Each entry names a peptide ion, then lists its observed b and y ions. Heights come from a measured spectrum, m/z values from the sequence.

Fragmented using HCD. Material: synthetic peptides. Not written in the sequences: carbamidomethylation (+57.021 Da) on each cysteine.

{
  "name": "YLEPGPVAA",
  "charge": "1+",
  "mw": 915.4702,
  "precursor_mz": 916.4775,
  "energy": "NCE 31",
  "peaks": [[161.092, 1, "y2"], [260.160, 1, "y3"], [277.155, 8, "b2"], [357.213, 25, "y4"], [406.197, 3, "b3"], [414.235, 9, "y5"], [503.250, 1, "b4"], [511.287, 100, "y6"], [560.271, 2, "b5"], [640.330, 3, "y7"], [657.324, 1, "b6"], [756.393, 2, "b7"], [827.430, 2, "b8"]]
}

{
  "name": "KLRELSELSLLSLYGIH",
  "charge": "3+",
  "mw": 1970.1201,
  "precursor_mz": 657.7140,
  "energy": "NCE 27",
  "peaks": [[156.077, 98, "y1"], [269.161, 21, "y2"], [326.182, 17, "y3"], [401.727, 6, "y7^2+"], [428.748, 13, "b7^2+"], [458.269, 3, "y8^2+"], [485.290, 41, "b8^2+"], [489.246, 34, "y4"], [528.806, 55, "b9^2+"], [585.348, 83, "b10^2+"], [602.330, 22, "y5"], [640.414, 4, "b5"], [641.890, 60, "b11^2+"], [685.406, 21, "b12^2+"], [689.362, 100, "y6"], [741.948, 7, "b13^2+"], [802.446, 53, "y7"], [823.480, 7, "b14^2+"], [851.991, 5, "b15^2+"], [856.489, 13, "b7"], [908.533, 5, "b16^2+"], [915.530, 14, "y8"], [969.573, 13, "b8"], [1002.562, 15, "y9"], [1056.605, 11, "b9"], [1115.646, 4, "y10"], [1169.689, 12, "b10"]]
}

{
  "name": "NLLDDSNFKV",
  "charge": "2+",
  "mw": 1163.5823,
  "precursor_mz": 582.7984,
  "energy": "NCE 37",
  "peaks": [[118.086, 16, "y1"], [228.134, 100, "b2"], [246.181, 82, "y2"], [341.218, 39, "b3"], [393.250, 31, "y3"], [507.293, 14, "y4"], [594.325, 35, "y5"], [709.352, 22, "y6"], [824.378, 75, "y7"], [937.463, 82, "y8"]]
}

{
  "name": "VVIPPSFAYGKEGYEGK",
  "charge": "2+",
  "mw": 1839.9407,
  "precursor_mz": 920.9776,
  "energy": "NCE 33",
  "peaks": [[147.113, 2, "y1"], [199.144, 24, "b2"], [204.134, 4, "y2"], [553.262, 3, "y5"], [682.304, 3, "y6"], [716.841, 19, "y13^2+"], [765.367, 100, "y14^2+"], [867.421, 8, "y8"], [1030.484, 7, "y9"], [1101.521, 4, "y10"], [1335.622, 3, "y12"], [1432.674, 9, "y13"], [1529.727, 13, "y14"]]
}

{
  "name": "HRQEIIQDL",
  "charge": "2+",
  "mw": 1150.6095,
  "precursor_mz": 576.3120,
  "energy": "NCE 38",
  "peaks": [[132.102, 24, "y1"], [247.129, 12, "y2"], [276.138, 79, "b4^2+"], [294.167, 13, "b2"], [332.680, 63, "b5^2+"], [389.222, 18, "b6^2+"], [422.226, 6, "b3"], [453.251, 6, "b7^2+"], [510.765, 5, "b8^2+"], [551.268, 100, "b4"], [664.353, 99, "b5"], [777.437, 44, "b6"], [905.495, 8, "b7"], [1014.558, 2, "y8"], [1020.522, 10, "b8"]]
}

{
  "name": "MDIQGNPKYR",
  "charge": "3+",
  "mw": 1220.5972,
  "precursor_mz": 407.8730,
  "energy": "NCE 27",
  "peaks": [[175.119, 53, "y1"], [247.075, 30, "b2"], [282.169, 20, "y4^2+"], [338.182, 15, "y2"], [367.701, 18, "y6^2+"], [431.730, 48, "y7^2+"], [488.272, 71, "y8^2+"], [545.786, 100, "y9^2+"], [563.330, 43, "y4"], [677.373, 12, "y5"], [734.394, 52, "y6"], [862.453, 30, "y7"]]
}

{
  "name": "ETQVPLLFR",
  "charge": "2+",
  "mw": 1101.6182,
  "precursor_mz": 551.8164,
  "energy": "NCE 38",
  "peaks": [[175.119, 7, "y1"], [231.098, 1, "b2"], [322.187, 4, "y2"], [323.208, 5, "y5^2+"], [359.156, 4, "b3"], [435.271, 5, "y3"], [458.225, 1, "b4"], [548.355, 5, "y4"], [645.408, 100, "y5"], [744.477, 15, "y6"], [872.535, 9, "y7"], [973.583, 1, "y8"]]
}

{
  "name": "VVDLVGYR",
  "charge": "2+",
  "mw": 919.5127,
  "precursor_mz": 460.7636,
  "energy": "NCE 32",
  "peaks": [[175.119, 8, "y1"], [199.144, 17, "b2"], [314.171, 18, "b3"], [338.182, 2, "y2"], [395.204, 20, "y3"], [427.255, 3, "b4"], [494.272, 24, "y4"], [607.356, 27, "y5"], [722.383, 100, "y6"], [821.452, 15, "y7"]]
}

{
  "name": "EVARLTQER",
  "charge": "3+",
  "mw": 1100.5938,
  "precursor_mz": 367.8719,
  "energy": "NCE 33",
  "peaks": [[175.119, 67, "y1"], [304.162, 27, "y2"], [401.730, 23, "y6^2+"], [432.220, 53, "y3"], [437.249, 100, "y7^2+"], [486.783, 16, "y8^2+"], [533.268, 30, "y4"], [646.352, 23, "y5"]]
}

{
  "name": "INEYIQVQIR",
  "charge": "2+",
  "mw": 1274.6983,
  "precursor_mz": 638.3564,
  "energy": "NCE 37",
  "peaks": [[175.119, 48, "y1"], [228.134, 75, "b2"], [288.203, 18, "y2"], [357.177, 39, "b3"], [378.740, 1, "y6^2+"], [416.262, 27, "y3"], [515.330, 41, "y4"], [520.240, 6, "b4"], [633.324, 3, "b5"], [643.389, 100, "y5"], [756.473, 95, "y6"], [761.383, 1, "b6"], [919.536, 67, "y7"], [1048.579, 48, "y8"], [1162.621, 25, "y9"]]
}